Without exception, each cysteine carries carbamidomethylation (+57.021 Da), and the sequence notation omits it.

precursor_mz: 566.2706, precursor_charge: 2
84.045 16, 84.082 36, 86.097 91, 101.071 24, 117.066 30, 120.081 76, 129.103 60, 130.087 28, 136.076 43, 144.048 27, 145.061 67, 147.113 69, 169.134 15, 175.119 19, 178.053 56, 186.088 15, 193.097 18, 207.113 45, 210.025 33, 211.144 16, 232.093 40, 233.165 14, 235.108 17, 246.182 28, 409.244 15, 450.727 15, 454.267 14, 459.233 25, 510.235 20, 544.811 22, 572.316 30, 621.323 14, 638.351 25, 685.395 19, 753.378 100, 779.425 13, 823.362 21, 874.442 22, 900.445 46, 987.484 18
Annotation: 753.38 (y6), 120.08 (imm(F)), 147.11 (y1), 145.06 (b2), 129.10 (y1-H2O), 900.45 (y7), 207.11 (internal SF-CO), 136.08 (imm(Y)), 232.09 (b3), 84.08 (imm(K-NH3)), 117.07 (a2), 130.09 (y1-NH3), 246.18 (y2), 638.35 (y5), 101.07 (imm(Q)), 987.48 (y8), 235.11 (internal SF), 84.05 (imm(Q-NH3)), 450.73 (y7++), 409.24 (y3), 621.32 (y5-NH3)
Proposed peptide: SGSFDQTYVK (0.99)
Molecular formula: C50H74N12O18
Calculated monoisotopic mass: 1130.5244 Da
Intensity explained: 62%
Cleavages seen: 7 of 9
Residues whose order the peaks leave open: S1-G2, Q6-T7

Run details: Organism(s): Saccharomyces cerevisiae. Recorded for this sample: treatment: anti-FLAG pull-down (bait Xrn1-FLAG); extract: SDS-PAGE in-gel tryptic digest. The protein sample was treated with trypsin for digestion. Measured on Q Exactive (HCD).